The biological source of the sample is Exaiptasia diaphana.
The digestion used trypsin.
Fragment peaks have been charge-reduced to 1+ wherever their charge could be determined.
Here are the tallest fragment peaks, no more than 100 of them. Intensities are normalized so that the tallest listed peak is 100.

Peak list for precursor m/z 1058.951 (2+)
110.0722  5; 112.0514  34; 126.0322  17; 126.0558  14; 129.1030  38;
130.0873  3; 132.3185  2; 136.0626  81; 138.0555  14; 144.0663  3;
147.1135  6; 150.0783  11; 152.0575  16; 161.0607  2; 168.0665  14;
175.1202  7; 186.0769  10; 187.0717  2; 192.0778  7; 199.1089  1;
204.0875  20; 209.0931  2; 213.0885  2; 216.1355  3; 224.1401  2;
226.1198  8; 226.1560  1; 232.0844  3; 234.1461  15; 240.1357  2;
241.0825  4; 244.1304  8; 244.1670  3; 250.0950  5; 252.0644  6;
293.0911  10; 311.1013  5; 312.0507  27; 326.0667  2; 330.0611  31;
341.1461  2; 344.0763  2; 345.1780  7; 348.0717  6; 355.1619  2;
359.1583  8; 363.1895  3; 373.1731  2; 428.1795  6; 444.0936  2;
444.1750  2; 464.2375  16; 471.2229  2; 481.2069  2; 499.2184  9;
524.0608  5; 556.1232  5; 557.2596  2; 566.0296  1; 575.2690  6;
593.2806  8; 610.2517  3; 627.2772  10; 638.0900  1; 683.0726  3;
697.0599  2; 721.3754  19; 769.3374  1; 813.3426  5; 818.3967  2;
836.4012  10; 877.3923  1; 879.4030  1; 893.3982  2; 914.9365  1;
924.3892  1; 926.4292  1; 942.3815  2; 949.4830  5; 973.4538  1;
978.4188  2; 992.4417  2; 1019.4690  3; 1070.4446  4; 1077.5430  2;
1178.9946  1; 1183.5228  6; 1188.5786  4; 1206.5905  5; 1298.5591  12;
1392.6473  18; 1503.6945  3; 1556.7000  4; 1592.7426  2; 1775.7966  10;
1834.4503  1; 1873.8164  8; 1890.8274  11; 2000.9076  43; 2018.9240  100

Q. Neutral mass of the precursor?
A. 2115.887 Da, i.e. (m/z − 1.00728) × 2.

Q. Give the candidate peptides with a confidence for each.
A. KDDS[Phospho]AQGEEQLDKETESK (high)

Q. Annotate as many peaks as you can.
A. 147.1135: y1; 234.1461: y2; 363.1895: y3; 464.2375: y4; 593.2806: y5; 721.3754: y6; 836.4012: y7; 949.4830: y8; 1077.5430: y9; 1206.5905: y10; 1392.6473: y12; 244.1304: b2; 359.1583: b3; 942.3815: b16(2+); 129.1030: y1-H2O; 130.0873: y1-NH3; 345.1780: y3-H2O; 575.2690: y5-H2O; 818.3967: y7-H2O; 1188.5786: y10-H2O; 1503.6945: y13-NH3; 1775.7966: y16-H3PO4; 1890.8274: y17-H3PO4; 226.1198: b2-H2O; 341.1461: b3-H2O; 428.1795: b4-H3PO4; 499.2184: b5-H3PO4; 627.2772: b6-H3PO4; 813.3426: b8-H3PO4; 1070.4446: b10-H3PO4; 1183.5228: b11-H3PO4; 1298.5591: b12-H3PO4; 893.3982: b16-H3PO4(2+); 216.1355: a2; 355.1619: internal-DKE-H2O; 373.1731: internal-DKE; 444.1750: internal-QGEE

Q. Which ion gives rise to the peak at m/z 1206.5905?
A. It is y10 at m/z 1206.5905: the last 10 residues (EQLDKETESK), charge 1+.

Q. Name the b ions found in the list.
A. b2, b3 and b16.

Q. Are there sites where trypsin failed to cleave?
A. 2 left uncut: after K1 and K13.